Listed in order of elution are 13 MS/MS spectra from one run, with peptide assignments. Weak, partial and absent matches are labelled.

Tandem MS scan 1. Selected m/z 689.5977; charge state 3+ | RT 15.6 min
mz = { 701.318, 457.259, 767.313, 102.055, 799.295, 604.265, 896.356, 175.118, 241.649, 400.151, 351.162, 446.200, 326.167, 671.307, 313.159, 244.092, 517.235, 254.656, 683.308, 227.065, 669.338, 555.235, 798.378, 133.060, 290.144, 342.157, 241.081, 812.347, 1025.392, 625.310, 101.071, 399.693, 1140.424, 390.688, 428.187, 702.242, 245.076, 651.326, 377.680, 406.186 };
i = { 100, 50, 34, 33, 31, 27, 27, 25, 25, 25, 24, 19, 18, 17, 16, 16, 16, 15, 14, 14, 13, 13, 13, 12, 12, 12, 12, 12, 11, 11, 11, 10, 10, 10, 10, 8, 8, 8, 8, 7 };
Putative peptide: [TMT6plex]-GTS[Phospho]PDEEDQPSASS[Phospho]DR
Probability correct: 0.70
Next best: [TMT6plex]-GTS[Phospho]PDEEDQPSAS[Phospho]SDR, 0.15; [TMT6plex]-GT[Phospho]SPDEEDQPSASS[Phospho]DR, 0.05
Ions assigned for the first candidate:
701.318  y7-H3PO4
457.259  b3-H3PO4
767.313  b5
102.055  imm(E)
799.295  y7
604.265  y6-H3PO4
896.356  b6
175.118  y1
400.151  y7²⁺
351.162  y7-H3PO4²⁺
446.200  y4-H3PO4
244.092  int DQ
517.235  y5-H3PO4
227.065  int DE-H2O
669.338  b5-H3PO4
555.235  b3
798.378  b6-H3PO4
290.144  y2
1025.392  b7
101.071  imm(Q)
1140.424  b8
702.242  y6
245.076  int DE

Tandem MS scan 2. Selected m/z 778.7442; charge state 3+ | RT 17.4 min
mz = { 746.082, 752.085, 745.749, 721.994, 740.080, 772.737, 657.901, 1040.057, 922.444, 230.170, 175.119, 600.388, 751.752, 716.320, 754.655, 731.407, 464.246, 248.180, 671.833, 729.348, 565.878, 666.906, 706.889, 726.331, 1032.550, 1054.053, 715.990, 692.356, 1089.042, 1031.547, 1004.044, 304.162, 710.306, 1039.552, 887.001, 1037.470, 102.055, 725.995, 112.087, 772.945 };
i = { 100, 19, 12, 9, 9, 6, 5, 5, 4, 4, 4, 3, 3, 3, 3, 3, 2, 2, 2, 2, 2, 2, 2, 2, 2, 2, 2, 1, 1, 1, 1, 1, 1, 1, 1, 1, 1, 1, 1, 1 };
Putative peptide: [TMT6plex]-GK[TMT6plex]EK[TMT6plex]S[Phospho]DTEVETTSR
Probability correct: 0.90
Chemical formula: C86[13C]12H168N22[15N]3O37P | Explained intensity: 61%
Ions assigned:
746.082  precursor-H3PO4³⁺
772.737  precursor-H2O³⁺
657.901  b6-H3PO4²⁺
922.444  y8
230.170  intact tag
175.119  y1
600.388  b5-H3PO4²⁺
464.246  y4
565.878  b4²⁺
706.889  b6²⁺
692.356  y6
887.001  b10-H3PO4²⁺
1037.470  y9
102.055  imm(E)
112.087  imm(R-NH3)
772.945  b8-H3PO4²⁺

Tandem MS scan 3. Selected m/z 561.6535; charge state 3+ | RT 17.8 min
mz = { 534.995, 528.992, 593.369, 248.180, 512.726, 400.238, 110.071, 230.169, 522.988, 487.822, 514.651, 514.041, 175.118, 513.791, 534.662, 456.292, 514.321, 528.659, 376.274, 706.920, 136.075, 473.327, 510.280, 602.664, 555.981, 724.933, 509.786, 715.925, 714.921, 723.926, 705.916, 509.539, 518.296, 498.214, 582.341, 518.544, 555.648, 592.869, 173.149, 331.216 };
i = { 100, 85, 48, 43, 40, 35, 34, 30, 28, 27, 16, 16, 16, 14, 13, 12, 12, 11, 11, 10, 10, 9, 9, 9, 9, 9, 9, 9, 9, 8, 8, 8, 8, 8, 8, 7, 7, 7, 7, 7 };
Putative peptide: [TMT6plex]-TS[Phospho]PNPSGK[TMT6plex]K[TMT6plex]
Probability correct: 0.95
Chemical formula: C62[13C]12H127N15[15N]3O23P | Explained intensity: 35%
Ions assigned:
528.992  precursor-H3PO4³⁺
593.369  y7²⁺
400.238  b2-H3PO4
230.169  intact tag
487.822  y5²⁺
376.274  y1
555.981  precursor-NH3³⁺
498.214  b2
555.648  precursor-H2O³⁺
331.216  b1

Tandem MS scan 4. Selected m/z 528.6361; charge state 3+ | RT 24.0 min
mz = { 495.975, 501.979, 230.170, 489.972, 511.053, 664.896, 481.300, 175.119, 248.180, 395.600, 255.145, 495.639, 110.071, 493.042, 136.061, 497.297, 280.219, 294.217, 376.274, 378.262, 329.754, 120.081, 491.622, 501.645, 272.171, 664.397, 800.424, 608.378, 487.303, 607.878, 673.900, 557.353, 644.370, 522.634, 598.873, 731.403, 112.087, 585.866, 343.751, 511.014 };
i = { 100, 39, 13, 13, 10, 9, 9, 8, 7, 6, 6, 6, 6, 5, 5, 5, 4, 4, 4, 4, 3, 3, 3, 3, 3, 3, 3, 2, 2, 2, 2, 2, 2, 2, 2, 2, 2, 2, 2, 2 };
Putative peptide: [TMT6plex]-K[TMT6plex]VS[Phospho]SGTLTPR
Probability correct: 0.98
Chemical formula: C60[13C]8H121N16[15N]2O22P | Explained intensity: 51%
Ions assigned:
495.975  precursor-H3PO4³⁺
230.170  intact tag
175.119  y1
255.145  y2-NH3
294.217  b1²⁺
378.262  b3-H3PO4²⁺
272.171  y2
800.424  y8-H3PO4
608.378  b8-H3PO4²⁺ 13C
607.878  b8-H3PO4²⁺
557.353  b7-H3PO4²⁺
644.370  y6
522.634  precursor-H2O³⁺
731.403  y7
112.087  imm(R-NH3)
343.751  b2²⁺

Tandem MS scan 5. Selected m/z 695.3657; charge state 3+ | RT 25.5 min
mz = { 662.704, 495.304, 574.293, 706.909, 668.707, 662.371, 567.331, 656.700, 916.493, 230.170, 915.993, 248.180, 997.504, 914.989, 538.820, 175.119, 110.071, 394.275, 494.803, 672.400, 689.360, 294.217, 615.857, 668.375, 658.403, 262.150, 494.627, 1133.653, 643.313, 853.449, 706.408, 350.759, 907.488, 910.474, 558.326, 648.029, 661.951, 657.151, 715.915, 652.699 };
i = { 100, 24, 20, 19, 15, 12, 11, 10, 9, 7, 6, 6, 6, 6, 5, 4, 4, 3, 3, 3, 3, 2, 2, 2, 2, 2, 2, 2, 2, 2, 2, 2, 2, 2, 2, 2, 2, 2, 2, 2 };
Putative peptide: [TMT6plex]-K[TMT6plex]LSSDSGPLS[Phospho]PTNSR
Probability correct: 0.99
Chemical formula: C79[13C]8H149N22[15N]2O32P | Explained intensity: 71%
Ions assigned:
662.704  precursor-H3PO4³⁺
495.304  b5²⁺
574.293  y5
706.909  b10-H3PO4²⁺
567.331  b7²⁺
230.170  intact tag
997.504  y10-H3PO4
538.820  b6²⁺
175.119  y1
394.275  b3²⁺
672.400  b9²⁺
689.360  precursor-H2O³⁺
294.217  b1²⁺
615.857  b8²⁺
262.150  y2
1133.653  b7
643.313  y6-H3PO4
853.449  y8-H3PO4
350.759  b2²⁺
910.474  y9-H3PO4
558.326  b7-H2O²⁺

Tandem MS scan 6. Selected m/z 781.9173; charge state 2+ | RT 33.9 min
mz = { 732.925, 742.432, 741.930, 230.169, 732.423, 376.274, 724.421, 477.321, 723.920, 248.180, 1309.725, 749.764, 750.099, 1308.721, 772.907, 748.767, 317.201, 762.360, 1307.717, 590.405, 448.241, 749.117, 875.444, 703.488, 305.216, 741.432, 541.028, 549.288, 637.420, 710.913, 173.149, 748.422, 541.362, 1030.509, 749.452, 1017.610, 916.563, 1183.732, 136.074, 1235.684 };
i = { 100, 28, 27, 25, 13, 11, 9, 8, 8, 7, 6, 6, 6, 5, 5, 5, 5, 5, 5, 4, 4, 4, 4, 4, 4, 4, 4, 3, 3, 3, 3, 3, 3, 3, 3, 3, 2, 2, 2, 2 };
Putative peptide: [TMT6plex]-SMTSGS[Phospho]IITK[TMT6plex]
Probability correct: 0.55
Next best: [TMT6plex]-SMTS[Phospho]GSIITK[TMT6plex], 0.45
Ions assigned for the first candidate:
732.925  precursor-H3PO4²⁺
230.169  intact tag
376.274  y1
477.321  y2
772.907  precursor-H2O²⁺
317.201  b1
762.360  b6-H3PO4
590.405  y3
448.241  b2
875.444  b7-H3PO4
703.488  y4
549.288  b3
1017.610  y8-H3PO4
916.563  y7-H3PO4

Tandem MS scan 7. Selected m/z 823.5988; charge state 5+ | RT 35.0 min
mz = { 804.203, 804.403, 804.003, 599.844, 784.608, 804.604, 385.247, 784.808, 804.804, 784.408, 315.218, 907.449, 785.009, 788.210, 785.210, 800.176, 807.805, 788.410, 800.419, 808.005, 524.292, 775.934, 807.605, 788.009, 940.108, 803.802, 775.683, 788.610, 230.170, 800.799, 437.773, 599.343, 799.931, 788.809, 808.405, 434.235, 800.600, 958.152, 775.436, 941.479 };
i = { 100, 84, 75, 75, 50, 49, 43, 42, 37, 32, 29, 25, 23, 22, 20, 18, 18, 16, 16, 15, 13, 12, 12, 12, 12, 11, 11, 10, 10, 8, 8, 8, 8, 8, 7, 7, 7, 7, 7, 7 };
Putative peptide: [TMT6plex]-EASK[TMT6plex]PTGS[Phospho]PPEESGK[TMT6plex]WEGMTDYDAS[Phospho]PK[TMT6plex]R
Probability correct: 0.50
Next best: none of these, 0.50
Ions assigned:
804.203  precursor-H3PO4⁵⁺ 13C
804.403  precursor-H3PO4⁵⁺ 13C2
804.003  precursor-H3PO4⁵⁺
599.844  b8-H3PO4²⁺
804.604  precursor-H3PO4⁵⁺ 13C3
385.247  y5-H3PO4²⁺
315.218  y3²⁺
524.292  y7-H3PO4²⁺
940.108  y20³⁺
230.170  intact tag
437.773  b4²⁺
434.235  y5²⁺

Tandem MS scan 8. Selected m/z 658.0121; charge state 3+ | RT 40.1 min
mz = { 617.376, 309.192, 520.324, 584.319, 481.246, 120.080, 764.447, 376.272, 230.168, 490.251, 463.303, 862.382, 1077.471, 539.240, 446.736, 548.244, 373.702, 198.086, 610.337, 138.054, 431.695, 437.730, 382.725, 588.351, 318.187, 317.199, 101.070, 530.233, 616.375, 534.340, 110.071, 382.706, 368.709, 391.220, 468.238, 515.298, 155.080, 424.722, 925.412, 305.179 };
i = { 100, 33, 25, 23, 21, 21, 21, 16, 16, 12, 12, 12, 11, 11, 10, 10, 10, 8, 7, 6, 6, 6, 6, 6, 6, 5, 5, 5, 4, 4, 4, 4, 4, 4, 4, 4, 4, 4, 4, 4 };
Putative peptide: [TMT6plex]-SPTS[Phospho]PTQSLFPGSK[TMT6plex]
Probability correct: 0.95
Chemical formula: C79[13C]8H141N18[15N]2O29P | Explained intensity: 65%
Ions assigned:
617.376  y4
309.192  y4²⁺
520.324  y3
584.319  b4-H3PO4
120.080  imm(F)
764.447  y5
376.272  y1
230.168  intact tag
463.303  y2
862.382  b6-H2O
1077.471  b8-H2O
382.725  y5²⁺
317.199  b1
101.070  imm(Q)
515.298  b3
155.080  int PG

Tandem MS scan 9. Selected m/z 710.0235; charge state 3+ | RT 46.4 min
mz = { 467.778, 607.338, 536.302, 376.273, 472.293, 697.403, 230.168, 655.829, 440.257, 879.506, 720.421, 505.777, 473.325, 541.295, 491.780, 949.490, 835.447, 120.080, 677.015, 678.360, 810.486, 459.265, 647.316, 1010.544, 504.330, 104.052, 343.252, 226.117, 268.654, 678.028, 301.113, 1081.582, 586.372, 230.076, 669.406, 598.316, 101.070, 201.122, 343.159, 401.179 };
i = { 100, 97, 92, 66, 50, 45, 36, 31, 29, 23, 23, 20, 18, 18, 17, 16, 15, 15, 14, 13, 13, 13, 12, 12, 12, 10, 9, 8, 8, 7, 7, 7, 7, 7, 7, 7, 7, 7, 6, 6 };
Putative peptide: [TMT6plex]-LEPQIS[Phospho]MANDLAC[Carbamidomethyl]K[TMT6plex]
Probability correct: 0.99
Chemical formula: C82[13C]8H153N20[15N]2O30PS2 | Explained intensity: 62%
Ions assigned:
607.338  y3
536.302  y2
376.273  y1
472.293  b2
697.403  b4
230.168  intact tag
879.506  b6-H3PO4
720.421  y4
949.490  y6
835.447  y5
810.486  b5
1010.544  b7-H3PO4
104.052  imm(M)
343.252  b1
226.117  int PQ
268.654  y2²⁺
301.113  int AND
1081.582  b8-H3PO4
230.076  int ND
669.406  a4
101.070  imm(Q)
343.159  int NDL

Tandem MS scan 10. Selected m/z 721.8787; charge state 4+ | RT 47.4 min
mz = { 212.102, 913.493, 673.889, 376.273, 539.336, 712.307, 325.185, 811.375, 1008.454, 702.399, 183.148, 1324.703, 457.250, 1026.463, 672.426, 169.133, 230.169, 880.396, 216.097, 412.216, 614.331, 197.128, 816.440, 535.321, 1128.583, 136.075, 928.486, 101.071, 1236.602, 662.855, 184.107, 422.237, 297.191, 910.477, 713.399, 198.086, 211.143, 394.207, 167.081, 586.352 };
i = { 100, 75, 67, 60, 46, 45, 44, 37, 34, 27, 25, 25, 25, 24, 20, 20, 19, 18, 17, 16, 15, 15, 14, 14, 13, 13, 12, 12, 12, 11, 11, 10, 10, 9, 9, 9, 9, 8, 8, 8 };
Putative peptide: [TMT6plex]-SS[Phospho]LDVSQPLPNIPVSQPNYYK[TMT6plex]
Probability correct: 0.75
Next best: [TMT6plex]-S[Phospho]SLDVSQPLPNIPVSQPNYYK[TMT6plex], 0.25
Ions assigned for the first candidate:
212.102  int PN
913.493  y5
376.273  y1
539.336  y2
712.307  b4
325.185  int LPN
811.375  b5
1008.454  b7-H2O
702.399  y3
183.148  int PL-CO
1324.703  y9
457.250  y5²⁺
1026.463  b7
169.133  int PV-CO
230.169  intact tag
880.396  b6-H2O
216.097  int SQ
412.216  int VSQP
614.331  y8²⁺
197.128  int PV
816.440  y4
535.321  int PLPNI
1128.583  y7
136.075  imm(Y)
928.486  b7-H3PO4
101.071  imm(Q)
1236.602  b9
662.855  y9²⁺
184.107  int PN-CO
422.237  int PLPN
713.399  b5-H3PO4
198.086  int SQ-H2O
211.143  int PL

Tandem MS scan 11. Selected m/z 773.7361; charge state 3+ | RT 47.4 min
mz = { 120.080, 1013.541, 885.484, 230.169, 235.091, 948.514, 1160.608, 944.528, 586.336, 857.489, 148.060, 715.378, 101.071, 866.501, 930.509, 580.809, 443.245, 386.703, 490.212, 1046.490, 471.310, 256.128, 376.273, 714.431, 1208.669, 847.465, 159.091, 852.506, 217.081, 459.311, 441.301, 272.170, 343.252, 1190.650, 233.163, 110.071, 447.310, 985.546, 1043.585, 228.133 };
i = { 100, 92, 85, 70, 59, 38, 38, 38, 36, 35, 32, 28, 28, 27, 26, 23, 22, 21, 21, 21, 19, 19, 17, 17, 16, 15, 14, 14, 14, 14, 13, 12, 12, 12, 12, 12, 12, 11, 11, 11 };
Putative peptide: [TMT6plex]-LQDEGLQFITK[TMT6plex]SS[Phospho]VSE
Probability correct: 0.60
Next best: [TMT6plex]-LQDEGLQFITK[TMT6plex]S[Phospho]SVSE, 0.35
Ions assigned for the first candidate:
120.080  imm(F)
1013.541  b7
885.484  b6
230.169  intact tag
235.091  y2
948.514  y7-H3PO4
1160.608  b8
944.528  b13-H3PO4²⁺
586.336  b3
857.489  b11-H2O²⁺
148.060  y1
715.378  b4
101.071  imm(Q)
866.501  b11²⁺
490.212  y5-H3PO4
1046.490  y7
471.310  b2
1208.669  y9-H3PO4
847.465  y6-H3PO4
217.081  y2-H2O
459.311  int TK[TMT6plex]
441.301  int TK[TMT6plex]-H2O
343.252  b1
985.546  a7

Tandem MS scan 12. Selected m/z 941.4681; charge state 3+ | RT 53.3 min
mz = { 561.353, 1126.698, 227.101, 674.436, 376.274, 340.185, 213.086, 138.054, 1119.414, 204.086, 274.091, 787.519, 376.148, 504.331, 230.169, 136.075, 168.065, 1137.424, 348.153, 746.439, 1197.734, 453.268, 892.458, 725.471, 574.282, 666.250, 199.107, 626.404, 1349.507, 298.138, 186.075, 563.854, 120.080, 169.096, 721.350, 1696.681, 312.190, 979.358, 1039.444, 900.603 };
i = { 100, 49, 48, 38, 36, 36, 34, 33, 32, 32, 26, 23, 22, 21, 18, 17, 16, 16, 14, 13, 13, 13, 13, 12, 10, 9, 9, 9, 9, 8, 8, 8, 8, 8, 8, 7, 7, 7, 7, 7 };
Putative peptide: [TMT6plex]-TC[Carbamidomethyl]T[Phospho]FC[Carbamidomethyl]GTPDYIAPEILLGQK[TMT6plex]
Probability correct: 0.70
Next best: [TMT6plex]-T[Phospho]C[Carbamidomethyl]TFC[Carbamidomethyl]GTPDYIAPEILLGQK[TMT6plex], 0.25
Ions assigned for the first candidate:
561.353  y3
1126.698  y8
227.101  int PE
674.436  y4
376.274  y1
340.185  int PEI
213.086  int PD
1119.414  b7-H2O
787.519  y5
376.148  int PDY
504.331  y2
230.169  intact tag
136.075  imm(Y)
1137.424  b7
1197.734  y9
453.268  int PEIL
574.282  b3-H3PO4
199.107  int TP
1349.507  b9
298.138  int APE
563.854  y8²⁺
120.080  imm(F)
169.096  int AP
721.350  b4-H3PO4
1696.681  b12
979.358  b5
1039.444  b7-H3PO4
900.603  y6

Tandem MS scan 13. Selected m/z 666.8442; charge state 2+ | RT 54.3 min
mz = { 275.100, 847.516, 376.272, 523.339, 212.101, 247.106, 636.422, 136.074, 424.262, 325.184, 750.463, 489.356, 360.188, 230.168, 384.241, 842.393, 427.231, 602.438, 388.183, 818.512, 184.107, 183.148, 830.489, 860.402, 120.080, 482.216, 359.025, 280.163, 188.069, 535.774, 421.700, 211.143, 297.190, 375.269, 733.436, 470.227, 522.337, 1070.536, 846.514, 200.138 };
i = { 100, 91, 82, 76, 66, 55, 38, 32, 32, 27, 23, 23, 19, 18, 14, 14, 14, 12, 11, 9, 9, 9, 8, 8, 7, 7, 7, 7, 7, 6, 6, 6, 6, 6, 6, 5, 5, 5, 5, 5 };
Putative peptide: [Acetyl]-S[Phospho]YLPNLFK[TMT6plex]
Probability correct: 0.99
Chemical formula: C58[13C]4H95N11[15N]O18P | Explained intensity: 73%
Ions assigned:
275.100  b2-H3PO4
847.516  y5
376.272  y1
523.339  y2
212.101  int PN
636.422  y3
136.074  imm(Y)
424.262  y5²⁺
325.184  int LPN
750.463  y4
230.168  intact tag
388.183  b3-H3PO4
184.107  int PN-CO
183.148  int LP-CO
830.489  y5-NH3
120.080  imm(F)
211.143  int LP
733.436  y4-NH3

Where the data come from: The sample under study is from Danio rerio. Experimental condition: material: liver; extract: IMAC phosphopeptide enrichment; tmt mix: wild type and elovl6 knockout livers. Protein digestion was performed with trypsin. MS/MS on Q Exactive Plus, fragmentation by HCD.